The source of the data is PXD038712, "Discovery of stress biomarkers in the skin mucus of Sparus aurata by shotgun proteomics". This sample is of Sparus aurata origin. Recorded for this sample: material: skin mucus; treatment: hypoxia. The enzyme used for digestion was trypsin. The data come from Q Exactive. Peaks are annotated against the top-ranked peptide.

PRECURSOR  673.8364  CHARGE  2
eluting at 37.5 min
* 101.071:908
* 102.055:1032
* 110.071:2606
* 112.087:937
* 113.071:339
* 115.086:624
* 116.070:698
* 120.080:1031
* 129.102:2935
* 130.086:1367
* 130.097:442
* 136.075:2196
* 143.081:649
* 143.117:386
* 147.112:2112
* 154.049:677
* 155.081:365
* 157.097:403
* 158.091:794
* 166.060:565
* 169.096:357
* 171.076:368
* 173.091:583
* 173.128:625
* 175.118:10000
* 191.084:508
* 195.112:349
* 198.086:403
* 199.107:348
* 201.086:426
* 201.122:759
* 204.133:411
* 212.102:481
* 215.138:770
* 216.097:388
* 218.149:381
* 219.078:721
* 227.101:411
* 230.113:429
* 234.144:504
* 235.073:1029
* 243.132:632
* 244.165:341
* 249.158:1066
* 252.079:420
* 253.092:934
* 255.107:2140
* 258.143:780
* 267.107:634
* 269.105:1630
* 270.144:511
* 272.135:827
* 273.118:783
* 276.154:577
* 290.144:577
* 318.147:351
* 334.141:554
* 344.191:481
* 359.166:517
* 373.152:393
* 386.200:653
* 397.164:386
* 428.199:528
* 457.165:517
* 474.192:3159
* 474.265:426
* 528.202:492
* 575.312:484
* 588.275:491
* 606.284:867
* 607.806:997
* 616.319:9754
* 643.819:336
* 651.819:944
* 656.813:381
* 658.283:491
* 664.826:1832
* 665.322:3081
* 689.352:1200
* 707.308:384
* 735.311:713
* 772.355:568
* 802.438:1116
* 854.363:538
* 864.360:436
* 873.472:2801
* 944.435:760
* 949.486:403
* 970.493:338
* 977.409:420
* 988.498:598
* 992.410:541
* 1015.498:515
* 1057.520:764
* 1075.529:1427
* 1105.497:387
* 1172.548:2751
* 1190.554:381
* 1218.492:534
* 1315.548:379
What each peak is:
112.087,immonium R-17
155.081,int(TA-18)
158.091,y1-17
173.091,int(TA)
175.118,y1
198.086,int(NT-18)
216.097,int(NT)
255.107,b2-17
272.135,b2
273.118,y2-17
290.144,y2
359.166,b3
386.200,y3-17
428.199,b8-18^2
457.165,b4-17
474.192,b4
474.265,y4
528.202,b5-17
575.312,y5
607.806,y11-17^2
616.319,y11^2
664.826,precursor-18^2
665.322,precursor-17^2
689.352,y6
772.355,b7
802.438,y7
873.472,y8
944.435,b9
970.493,y9-18
988.498,y9
1057.520,b10
1075.529,y10
1172.548,b11
Likeliest peptide: DRSDALNTAIDR
Posterior probability: 99%
Other possibilities: none
Modifications: none
Molecular formula: C53H91N19O22
Calculated mass: 1345.6586 Da
Mass error: -0.3 ppm
Share of listed intensity explained: 53%
Protein's organism: Sparus aurata
Residues whose order the peaks leave open: none